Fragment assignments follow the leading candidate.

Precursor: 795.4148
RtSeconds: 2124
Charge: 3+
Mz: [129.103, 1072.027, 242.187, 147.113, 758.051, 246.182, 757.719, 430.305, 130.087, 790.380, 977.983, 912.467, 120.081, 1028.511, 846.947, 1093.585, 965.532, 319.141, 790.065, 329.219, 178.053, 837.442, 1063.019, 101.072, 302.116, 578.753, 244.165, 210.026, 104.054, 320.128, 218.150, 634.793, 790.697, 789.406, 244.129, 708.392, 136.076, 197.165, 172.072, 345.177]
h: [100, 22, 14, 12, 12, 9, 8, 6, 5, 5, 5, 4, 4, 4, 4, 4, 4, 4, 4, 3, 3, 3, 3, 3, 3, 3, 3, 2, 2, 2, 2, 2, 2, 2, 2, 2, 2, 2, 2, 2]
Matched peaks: 129.10 [y1-18]; 1072.03 [y18(2+)]; 242.19 [b2]; 147.11 [y1]; 758.05 [y19(3+) isotope]; 246.18 [y2]; 757.72 [y19(3+)]; 430.31 [y4]; 130.09 [y1-17]; 912.47 [y15(2+)]; 1028.51 [y17(2+)]; 846.95 [y14(2+)]; 1093.59 [y9]; 965.53 [y8]; 329.22 [b3]; 837.44 [y7]; 1063.02 [y18-18(2+)]; 101.07 [immonium Q]; 302.12 [internal STM-18]; 104.05 [immonium M]; 320.13 [internal STM]; 789.41 [precursor-18(3+)]; 708.39 [y6]; 136.08 [immonium Y]
Best candidate: IKSTMMTQEQIQKEYDALVK
Certainty: secure
Could also be: none close
Monoisotopic mass: 2383.2127 Da
Explained intensity: 83%
Organism: Homo sapiens
Residues the ladder does not order: T4-M5, T7-I11, Y15-D16, A17-L18

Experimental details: The analysed material came from Homo sapiens. The enzyme used for digestion was trypsin. Fragmentation by HCD.